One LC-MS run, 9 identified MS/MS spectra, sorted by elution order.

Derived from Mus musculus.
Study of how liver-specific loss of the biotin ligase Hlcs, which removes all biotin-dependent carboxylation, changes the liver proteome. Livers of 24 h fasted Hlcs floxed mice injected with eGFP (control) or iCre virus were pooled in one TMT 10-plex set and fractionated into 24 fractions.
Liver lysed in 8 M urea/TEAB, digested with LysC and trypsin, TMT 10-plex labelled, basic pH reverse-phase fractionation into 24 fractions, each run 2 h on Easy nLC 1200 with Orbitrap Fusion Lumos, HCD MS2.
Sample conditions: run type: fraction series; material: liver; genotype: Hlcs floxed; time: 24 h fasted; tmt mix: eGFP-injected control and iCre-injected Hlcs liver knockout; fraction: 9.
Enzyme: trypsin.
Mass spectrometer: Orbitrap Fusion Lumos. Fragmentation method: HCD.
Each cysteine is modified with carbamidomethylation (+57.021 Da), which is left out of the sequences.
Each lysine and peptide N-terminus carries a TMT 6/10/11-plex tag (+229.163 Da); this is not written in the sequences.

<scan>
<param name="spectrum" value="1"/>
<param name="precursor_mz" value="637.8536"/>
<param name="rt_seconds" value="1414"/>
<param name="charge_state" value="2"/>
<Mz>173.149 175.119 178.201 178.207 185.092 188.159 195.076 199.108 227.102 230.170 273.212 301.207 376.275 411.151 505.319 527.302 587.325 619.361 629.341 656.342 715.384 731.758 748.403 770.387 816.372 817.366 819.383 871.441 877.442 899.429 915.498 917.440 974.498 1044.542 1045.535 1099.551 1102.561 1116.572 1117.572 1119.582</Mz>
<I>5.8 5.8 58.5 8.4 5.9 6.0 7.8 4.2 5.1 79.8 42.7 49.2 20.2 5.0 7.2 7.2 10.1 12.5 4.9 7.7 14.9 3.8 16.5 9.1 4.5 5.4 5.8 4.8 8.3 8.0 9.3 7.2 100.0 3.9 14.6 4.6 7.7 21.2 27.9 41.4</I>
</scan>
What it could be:
1. APEENEK | 99%
PTMs: only the fixed ones | Precursor mass error: +0.5 ppm | Bonds covered: 6 of 6 | Observed mass: 1273.693 Da | Stretches of unproven order: none
Identified fragments:
ion	m/z
internal-PE-CO	199.108
internal-PE	227.102
cleaved tag	230.170
a1	273.212
b1	301.207
y1	376.275
y2	505.319
b3	527.302
y3	619.361
precursor-NH3^2+	629.341
b4	656.342
y4	748.403
b5	770.387
a6	871.441
y5	877.442
b6	899.429
y6	974.498

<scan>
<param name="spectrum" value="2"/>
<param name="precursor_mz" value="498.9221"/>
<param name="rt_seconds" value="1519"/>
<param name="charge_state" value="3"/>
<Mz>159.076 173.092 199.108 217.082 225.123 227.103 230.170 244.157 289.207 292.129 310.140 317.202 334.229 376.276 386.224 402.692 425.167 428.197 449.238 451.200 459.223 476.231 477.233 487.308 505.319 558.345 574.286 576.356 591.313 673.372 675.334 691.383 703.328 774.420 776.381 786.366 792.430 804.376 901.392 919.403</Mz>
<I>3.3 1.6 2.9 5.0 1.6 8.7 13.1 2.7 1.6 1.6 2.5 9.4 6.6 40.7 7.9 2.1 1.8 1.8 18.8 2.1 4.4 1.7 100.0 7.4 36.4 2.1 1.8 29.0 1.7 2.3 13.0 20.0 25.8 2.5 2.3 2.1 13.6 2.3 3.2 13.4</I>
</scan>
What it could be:
1. SCPETDAEK | 99%
PTMs: only the fixed ones | Precursor mass error: +0.5 ppm | Bonds covered: 8 of 8 | Taxon: Mus musculus | Observed mass: 1493.744 Da | Stretches of unproven order: none
Identified fragments:
ion	m/z
internal-PE-CO	199.108
internal-TD	217.082
internal-PE	227.103
cleaved tag	230.170
y2-H2O^2+	244.157
a1	289.207
b1	317.202
y1	376.276
a2	449.238
b2-H2O	459.223
b2	477.233
y2-H2O	487.308
y2	505.319
y3-H2O	558.345
b3	574.286
y3	576.356
y4-H2O	673.372
a4	675.334
y4	691.383
b4	703.328
y5-H2O	774.420
a5	776.381
b5-H2O	786.366
y5	792.430
b5	804.376
b6-H2O	901.392
b6	919.403

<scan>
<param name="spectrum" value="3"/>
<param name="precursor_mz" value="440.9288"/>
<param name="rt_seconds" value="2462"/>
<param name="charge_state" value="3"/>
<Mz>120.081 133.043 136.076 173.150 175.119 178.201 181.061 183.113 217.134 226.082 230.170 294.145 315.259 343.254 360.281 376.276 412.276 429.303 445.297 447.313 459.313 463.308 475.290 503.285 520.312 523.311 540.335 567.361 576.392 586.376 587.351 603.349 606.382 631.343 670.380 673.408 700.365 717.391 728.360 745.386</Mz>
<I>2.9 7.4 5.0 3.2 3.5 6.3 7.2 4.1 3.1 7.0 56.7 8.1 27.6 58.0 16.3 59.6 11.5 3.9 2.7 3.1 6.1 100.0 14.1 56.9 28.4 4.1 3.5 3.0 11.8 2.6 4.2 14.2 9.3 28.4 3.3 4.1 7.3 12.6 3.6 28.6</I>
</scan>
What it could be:
1. ICQNLSK | 99%
PTMs: only the fixed ones | Precursor mass error: +0.7 ppm | Bonds covered: 6 of 6 | Taxon: Mus musculus | Observed mass: 1319.765 Da | Stretches of unproven order: none
Identified fragments:
ion	m/z
C(cam) immonium	133.043
cleaved tag	230.170
a1	315.259
b1	343.254
y1	376.276
y2-H2O	445.297
y2	463.308
a2	475.290
b2	503.285
y3	576.392
a3	603.349
b3	631.343
y4-NH3	673.408
a4	717.391
b4-NH3	728.360
b4	745.386

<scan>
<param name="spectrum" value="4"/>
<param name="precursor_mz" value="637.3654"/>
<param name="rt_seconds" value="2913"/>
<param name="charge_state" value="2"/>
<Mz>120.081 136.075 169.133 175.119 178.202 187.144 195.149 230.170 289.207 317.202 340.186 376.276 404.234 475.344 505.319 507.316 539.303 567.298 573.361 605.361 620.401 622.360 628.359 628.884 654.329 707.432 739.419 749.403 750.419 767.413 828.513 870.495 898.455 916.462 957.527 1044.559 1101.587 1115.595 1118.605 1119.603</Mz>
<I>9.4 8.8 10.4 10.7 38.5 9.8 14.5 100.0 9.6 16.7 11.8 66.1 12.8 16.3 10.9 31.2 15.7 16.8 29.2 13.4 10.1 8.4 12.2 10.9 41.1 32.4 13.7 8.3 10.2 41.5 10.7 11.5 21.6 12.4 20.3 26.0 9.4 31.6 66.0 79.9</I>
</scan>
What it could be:
1. SSYSLMK | 99%
PTMs: only the fixed ones | Precursor mass error: +0.7 ppm | Bonds covered: 6 of 6 | Taxon: Mus musculus | Observed mass: 1272.716 Da | Stretches of unproven order: none
Identified fragments:
ion	m/z
Y immonium	136.075
cleaved tag	230.170
a1	289.207
b1	317.202
y1	376.276
b2	404.234
y2	507.316
a3	539.303
b3	567.298
y3	620.401
precursor-H2O^2+	628.359
b4	654.329
y4	707.432
a5	739.419
b5-H2O	749.403
b5	767.413
y5	870.495
b6	898.455
y6	957.527

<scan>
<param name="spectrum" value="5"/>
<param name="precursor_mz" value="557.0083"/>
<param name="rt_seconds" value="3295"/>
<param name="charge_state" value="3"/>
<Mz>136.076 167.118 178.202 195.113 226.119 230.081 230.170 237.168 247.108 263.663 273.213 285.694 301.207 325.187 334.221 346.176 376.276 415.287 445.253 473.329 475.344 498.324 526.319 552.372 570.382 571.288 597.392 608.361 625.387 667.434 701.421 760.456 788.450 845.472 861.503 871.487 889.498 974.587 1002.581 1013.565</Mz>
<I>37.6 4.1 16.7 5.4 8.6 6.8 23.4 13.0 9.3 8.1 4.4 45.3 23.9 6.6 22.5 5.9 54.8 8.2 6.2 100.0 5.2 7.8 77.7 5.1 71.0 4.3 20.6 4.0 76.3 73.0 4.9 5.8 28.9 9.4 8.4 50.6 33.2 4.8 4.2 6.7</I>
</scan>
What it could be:
1. APQVYTIPPPK | 99%
PTMs: only the fixed ones | Precursor mass error: +0.9 ppm | Bonds covered: 9 of 10 | Observed mass: 1668.003 Da | Stretches of unproven order: P2-Q3
Identified fragments:
ion	m/z
Y immonium	136.076
internal-PP-CO	167.118
internal-PP	195.113
internal-PQ	226.119
cleaved tag	230.170
y2^2+	237.168
a1	273.213
y3^2+	285.694
b1	301.207
internal-PQV	325.187
y4^2+	334.221
y1	376.276
y2	473.329
a3	498.324
b3	526.319
y3-H2O	552.372
y3	570.382
a4	597.392
b4-NH3	608.361
b4	625.387
y4	667.434
a5	760.456
b5	788.450
a6	861.503
b6-H2O	871.487
b6	889.498
a7	974.587
b7	1002.581

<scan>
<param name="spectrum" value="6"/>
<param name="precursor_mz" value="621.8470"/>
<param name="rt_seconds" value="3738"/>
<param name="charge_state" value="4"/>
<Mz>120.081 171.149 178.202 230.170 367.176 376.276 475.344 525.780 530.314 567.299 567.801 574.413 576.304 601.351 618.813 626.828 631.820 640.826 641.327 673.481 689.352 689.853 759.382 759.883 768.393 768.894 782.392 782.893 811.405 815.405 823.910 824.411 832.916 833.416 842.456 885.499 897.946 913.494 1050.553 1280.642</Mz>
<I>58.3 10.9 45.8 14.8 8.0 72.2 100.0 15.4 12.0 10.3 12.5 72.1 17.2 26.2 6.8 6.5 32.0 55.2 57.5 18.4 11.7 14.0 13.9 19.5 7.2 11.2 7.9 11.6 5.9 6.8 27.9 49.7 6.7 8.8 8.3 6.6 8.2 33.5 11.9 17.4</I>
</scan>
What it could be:
1. AAGTAPSGAHTEPWTFVVVK | 99%
PTMs: only the fixed ones | Precursor mass error: +0.4 ppm | Bonds covered: 14 of 19 | Taxon: Mus musculus | Observed mass: 2483.359 Da | Stretches of unproven order: A1-T4, P6-G8
Identified fragments:
ion	m/z
F immonium	120.081
cleaved tag	230.170
y1	376.276
y2	475.344
b10^2+	525.780
b4	530.314
b11-H2O^2+	567.299
b11-H2O^2+ iso1	567.801
y3	574.413
b11^2+	576.304
b5	601.351
b12-H2O^2+	631.820
b12^2+	640.826
b12^2+ iso1	641.327
y4	673.481
b13^2+	689.352
b13^2+ iso1	689.853
b14^2+	782.392
b14^2+ iso1	782.893
b15-H2O^2+	823.910
b15-H2O^2+ iso1	824.411
b15^2+	832.916
b15^2+ iso1	833.416
b8	842.456
a9	885.499
b9	913.494
b10	1050.553
b12	1280.642

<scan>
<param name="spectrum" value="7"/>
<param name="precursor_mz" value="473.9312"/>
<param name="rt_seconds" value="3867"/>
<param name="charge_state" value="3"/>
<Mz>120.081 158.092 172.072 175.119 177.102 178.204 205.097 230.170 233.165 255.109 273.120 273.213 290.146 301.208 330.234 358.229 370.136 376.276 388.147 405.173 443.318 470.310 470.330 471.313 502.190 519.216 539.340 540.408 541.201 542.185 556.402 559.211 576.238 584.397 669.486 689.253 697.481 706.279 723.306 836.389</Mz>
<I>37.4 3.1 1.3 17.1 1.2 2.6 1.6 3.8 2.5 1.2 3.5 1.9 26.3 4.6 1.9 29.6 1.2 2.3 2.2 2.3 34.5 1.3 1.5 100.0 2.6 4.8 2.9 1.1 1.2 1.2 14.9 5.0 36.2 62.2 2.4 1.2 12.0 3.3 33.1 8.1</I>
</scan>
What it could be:
1. AGLILFGNDDR | 99%
PTMs: only the fixed ones | Precursor mass error: -0.2 ppm | Bonds covered: 10 of 10 | Taxon: Mus musculus | Observed mass: 1418.772 Da | Stretches of unproven order: none
Identified fragments:
ion	m/z
F immonium	120.081
y1-NH3	158.092
internal-GN	172.072
y1	175.119
internal-FG-CO	177.102
internal-FG	205.097
cleaved tag	230.170
y2-NH3	273.120
a1	273.213
y2	290.146
b1	301.208
a2	330.234
b2	358.229
y3-NH3	388.147
y3	405.173
a3	443.318
b3	471.313
y4-NH3	502.190
y4	519.216
a4	556.402
y5-NH3	559.211
y5	576.238
b4	584.397
a5	669.486
b5	697.481
y6-NH3	706.279
y6	723.306
y7	836.389

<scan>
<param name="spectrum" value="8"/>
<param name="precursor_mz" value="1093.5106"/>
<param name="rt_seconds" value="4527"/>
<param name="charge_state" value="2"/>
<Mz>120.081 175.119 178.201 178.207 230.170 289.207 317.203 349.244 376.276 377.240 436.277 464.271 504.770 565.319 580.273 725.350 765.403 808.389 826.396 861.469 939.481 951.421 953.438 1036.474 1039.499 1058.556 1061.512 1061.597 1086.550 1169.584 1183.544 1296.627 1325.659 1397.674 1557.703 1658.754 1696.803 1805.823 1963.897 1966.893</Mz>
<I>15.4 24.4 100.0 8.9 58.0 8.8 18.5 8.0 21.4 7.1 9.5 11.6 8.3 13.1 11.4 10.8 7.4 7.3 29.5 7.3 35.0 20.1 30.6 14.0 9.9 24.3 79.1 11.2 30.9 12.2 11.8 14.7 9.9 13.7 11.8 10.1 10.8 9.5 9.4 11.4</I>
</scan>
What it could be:
1. SFTCTLFM(ox)PFEEFER | 99%
PTMs: oxidation on M8 | Precursor mass error: +0.2 ppm | Bonds covered: 10 of 14 | Taxon: Mus musculus | Observed mass: 2185.007 Da | Stretches of unproven order: P9-E11, E12-E14
Identified fragments:
ion	m/z
F immonium	120.081
y1	175.119
cleaved tag	230.170
a1	289.207
b1	317.203
a2	436.277
b2	464.271
b3	565.319
y4	580.273
b4	725.350
b5-H2O	808.389
b5	826.396
b6	939.481
y7	953.438
y8-CH4SO	1036.474
a7	1058.556
precursor-CH4SO^2+	1061.512
b7	1086.550
b8-CH4SO	1169.584
y9-CH4SO	1183.544
y10-CH4SO	1296.627
y11-CH4SO	1397.674
y12-CH4SO	1557.703
y13-CH4SO	1658.754
y14-CH4SO	1805.823

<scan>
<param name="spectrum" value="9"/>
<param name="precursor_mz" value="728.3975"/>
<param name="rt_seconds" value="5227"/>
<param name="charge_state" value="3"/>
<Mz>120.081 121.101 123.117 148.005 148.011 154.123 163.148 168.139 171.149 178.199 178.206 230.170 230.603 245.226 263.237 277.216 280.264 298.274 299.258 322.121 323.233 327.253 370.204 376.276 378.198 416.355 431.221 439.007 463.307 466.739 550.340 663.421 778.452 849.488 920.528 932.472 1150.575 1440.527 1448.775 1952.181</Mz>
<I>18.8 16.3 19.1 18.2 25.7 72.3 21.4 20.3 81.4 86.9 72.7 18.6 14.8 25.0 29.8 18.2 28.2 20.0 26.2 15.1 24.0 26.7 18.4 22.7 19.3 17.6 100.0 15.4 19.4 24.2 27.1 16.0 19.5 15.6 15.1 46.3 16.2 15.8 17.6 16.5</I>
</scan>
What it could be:
1. DAM(ox)LNAAFALAADISSK | 99%
PTMs: oxidation on M3 | Precursor mass error: -0.1 ppm | Bonds covered: 9 of 16 | Taxon: Mus musculus | Observed mass: 2182.171 Da | Stretches of unproven order: D1-A7, F8-A9
Identified fragments:
ion	m/z
F immonium	120.081
cleaved tag	230.170
y1	376.276
y2	463.307
y3	550.340
y4	663.421
y5	778.452
y6	849.488
y7	920.528
b7	932.472
b9	1150.575